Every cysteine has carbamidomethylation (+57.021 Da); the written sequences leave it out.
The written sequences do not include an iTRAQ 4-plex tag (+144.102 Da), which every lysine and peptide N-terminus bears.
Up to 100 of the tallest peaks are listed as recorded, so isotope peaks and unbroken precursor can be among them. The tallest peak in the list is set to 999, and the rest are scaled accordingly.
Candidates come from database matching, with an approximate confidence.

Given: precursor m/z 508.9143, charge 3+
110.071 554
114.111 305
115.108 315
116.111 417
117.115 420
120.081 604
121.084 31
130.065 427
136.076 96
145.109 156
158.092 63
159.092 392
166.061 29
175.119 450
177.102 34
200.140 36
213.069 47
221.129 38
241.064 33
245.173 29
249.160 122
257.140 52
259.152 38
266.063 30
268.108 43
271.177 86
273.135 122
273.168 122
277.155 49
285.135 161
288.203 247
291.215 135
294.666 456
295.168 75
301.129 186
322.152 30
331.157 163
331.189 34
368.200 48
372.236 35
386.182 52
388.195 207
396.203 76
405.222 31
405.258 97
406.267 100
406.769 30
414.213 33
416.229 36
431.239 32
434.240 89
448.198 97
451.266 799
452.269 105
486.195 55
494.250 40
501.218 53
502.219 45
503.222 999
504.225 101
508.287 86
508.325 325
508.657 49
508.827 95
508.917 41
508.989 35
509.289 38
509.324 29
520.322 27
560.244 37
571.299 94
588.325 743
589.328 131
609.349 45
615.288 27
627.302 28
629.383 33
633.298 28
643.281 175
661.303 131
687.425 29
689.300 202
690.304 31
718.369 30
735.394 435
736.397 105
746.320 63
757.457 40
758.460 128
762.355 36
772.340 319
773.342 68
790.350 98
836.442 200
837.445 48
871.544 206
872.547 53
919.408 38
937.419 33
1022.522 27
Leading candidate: QDDWTFHYLR - 0.99
Modifications: only the fixed ones; Chemical formula: C68[13C]3H97N18[15N]O19; Theoretical neutral mass: 1523.7279 Da; Mass error: -4.5 ppm; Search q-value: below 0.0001; Measured neutral mass: 1523.721 Da; Residues whose order the peaks leave open: none
Marked peaks: 175.119 (y1); 288.203 (y2); 451.266 (y3); 588.325 (y4); 294.666 (y4 2+); 735.394 (y5); 368.200 (y5 2+); 836.442 (y6); 1022.522 (y7); 273.168 (b1); 388.195 (b2); 503.222 (b3); 689.300 (b4); 790.350 (b5); 937.419 (b6); 158.092 (y1-NH3); 271.177 (y2-NH3); 434.240 (y3-NH3); 571.299 (y4-NH3); 718.369 (y5-NH3); 486.195 (b3-NH3); 772.340 (b5-H2O); 919.408 (b6-H2O); 245.173 (a1); 661.303 (a4); 762.355 (a5); 508.917 (prec 3+); 249.160 (internal-YL-CO); 257.140 (internal-FH-CO); 273.135 (internal-HY-CO); 277.155 (internal-YL); 285.135 (internal-FH); 301.129 (internal-HY); 386.182 (internal-TFH); 414.213 (internal-HYL); 448.198 (internal-FHY); 110.071 (imm. H); 120.081 (imm. F); 136.076 (imm. Y); 159.092 (imm. W); 145.109 (whole tag); 114.111 (reporter); 115.108 (reporter); 116.111 (reporter); 117.115 (reporter); 121.084 (imm. F M+1); 295.168 (y4 2+ M+1); 452.269 (y3 M+1); 504.225 (b3 M+1); 589.328 (y4 M+1); 690.304 (b4 M+1); 736.397 (y5 M+1); 773.342 (b5-H2O M+1); 837.445 (y6 M+1)

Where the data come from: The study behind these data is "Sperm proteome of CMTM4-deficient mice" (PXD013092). The material is from Mus musculus. The protease here was trypsin. Instrument of acquisition: Q Exactive.